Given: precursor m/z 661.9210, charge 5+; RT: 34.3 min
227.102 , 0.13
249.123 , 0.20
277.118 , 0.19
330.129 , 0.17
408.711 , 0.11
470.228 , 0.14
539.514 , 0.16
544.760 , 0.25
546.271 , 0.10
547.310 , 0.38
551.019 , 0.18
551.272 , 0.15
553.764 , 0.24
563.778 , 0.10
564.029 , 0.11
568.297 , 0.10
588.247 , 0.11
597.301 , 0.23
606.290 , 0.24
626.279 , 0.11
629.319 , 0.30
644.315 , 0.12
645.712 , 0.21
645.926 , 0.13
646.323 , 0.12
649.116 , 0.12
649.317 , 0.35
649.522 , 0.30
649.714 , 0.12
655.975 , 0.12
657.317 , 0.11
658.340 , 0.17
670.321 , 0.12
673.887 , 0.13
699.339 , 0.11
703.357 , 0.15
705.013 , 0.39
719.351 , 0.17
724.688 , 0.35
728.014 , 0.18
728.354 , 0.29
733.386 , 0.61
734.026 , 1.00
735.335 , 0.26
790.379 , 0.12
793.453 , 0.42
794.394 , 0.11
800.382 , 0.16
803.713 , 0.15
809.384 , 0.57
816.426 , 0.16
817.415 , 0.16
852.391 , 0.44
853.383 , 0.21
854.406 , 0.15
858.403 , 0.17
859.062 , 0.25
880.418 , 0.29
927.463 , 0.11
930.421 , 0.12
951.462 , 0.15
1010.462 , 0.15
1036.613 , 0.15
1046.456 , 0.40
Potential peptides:
  NHIRTDDVHAKDNTRPGANSPEM(ox)WSEAIK | 90%
Chemical formula: C138H217N45O48S; Error: +1.3 ppm; Intensity explained: 45%; Bond coverage: 10 of 28
Annotation:
- b20+++, 734.026
- y6, 733.386
- b14++, 809.384
- b7, 852.391
- b19+++, 705.013
- y5, 547.310
- parent-CH4SO^5 iso1, 649.317
- parent-CH4SO^5 iso2, 649.522
- y7, 880.418
- b9++, 544.760
- y9++, 553.764
- y16+++, 597.301
- b23+++, 858.403
- b6-H2O, 719.351
- int. DDV, 330.129
- y7-CH4SO, 816.426
- b14-H2O++, 800.382
- b8, 951.462
- parent-CH4SO^5, 649.116
- b16-NH3++, 927.463

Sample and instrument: The sample derives from Mus musculus. enzyme=trypsin. Precursors were fragmented using HCD; instrument: Q Exactive HF-X.